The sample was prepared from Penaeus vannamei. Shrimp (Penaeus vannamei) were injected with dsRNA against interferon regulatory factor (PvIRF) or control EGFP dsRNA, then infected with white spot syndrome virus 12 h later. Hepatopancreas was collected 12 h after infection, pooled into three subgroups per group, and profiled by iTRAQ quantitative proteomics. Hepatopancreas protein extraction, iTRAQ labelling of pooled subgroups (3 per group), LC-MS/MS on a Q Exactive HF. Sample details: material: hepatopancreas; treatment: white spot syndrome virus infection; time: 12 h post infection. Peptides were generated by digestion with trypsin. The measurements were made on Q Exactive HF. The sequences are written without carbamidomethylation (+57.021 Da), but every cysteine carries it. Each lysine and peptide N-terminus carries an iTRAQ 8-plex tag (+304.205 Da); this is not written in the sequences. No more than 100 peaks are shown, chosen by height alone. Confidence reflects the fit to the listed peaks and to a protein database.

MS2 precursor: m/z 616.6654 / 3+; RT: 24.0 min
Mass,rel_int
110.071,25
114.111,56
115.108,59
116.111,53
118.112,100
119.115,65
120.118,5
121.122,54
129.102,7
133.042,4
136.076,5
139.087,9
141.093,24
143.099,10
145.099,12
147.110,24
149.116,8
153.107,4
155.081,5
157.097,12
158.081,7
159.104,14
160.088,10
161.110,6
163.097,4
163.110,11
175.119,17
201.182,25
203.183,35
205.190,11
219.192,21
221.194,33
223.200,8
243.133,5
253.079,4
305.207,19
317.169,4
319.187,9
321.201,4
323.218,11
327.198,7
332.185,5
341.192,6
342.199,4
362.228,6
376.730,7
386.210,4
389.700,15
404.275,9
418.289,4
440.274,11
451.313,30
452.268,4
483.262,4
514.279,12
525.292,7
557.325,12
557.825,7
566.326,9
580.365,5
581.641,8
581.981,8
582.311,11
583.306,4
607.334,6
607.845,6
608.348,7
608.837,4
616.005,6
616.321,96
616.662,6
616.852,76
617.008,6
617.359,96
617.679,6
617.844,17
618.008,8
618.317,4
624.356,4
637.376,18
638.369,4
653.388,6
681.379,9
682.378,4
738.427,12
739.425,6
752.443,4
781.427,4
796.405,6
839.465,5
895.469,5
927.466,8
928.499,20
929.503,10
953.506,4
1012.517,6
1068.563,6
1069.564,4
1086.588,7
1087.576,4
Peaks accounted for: 114.111 tag reporter; 115.108 tag reporter; 116.111 tag reporter; 118.112 tag reporter; 119.115 tag reporter; 120.118 tag reporter; 121.122 tag reporter; 136.076 Imm-Y; 305.207 intact tag; 319.187 y3^2; 404.275 b1; 451.313 y1; 616.662 precursor^3; 624.356 b3; 637.376 y3; 653.388 a4; 681.379 b4; 682.378 b4 isotope; 738.427 y4; 739.425 y4 isotope; 839.465 y5; 895.469 b6; 953.506 y6
Best match: VGYGVDNTTGEK
Confidence: 90%
Molecular formula: C66[13C]14H130N20[15N]2O27
Precursor mass error: -7.7 ppm
Backbone bonds with an ion: 8 of 11
Measured neutral mass: 1846.974 Da
Peptide ends: one end was not made by the enzyme
Residues whose order the peaks leave open: G2-Y3, V5-D6, G10-E11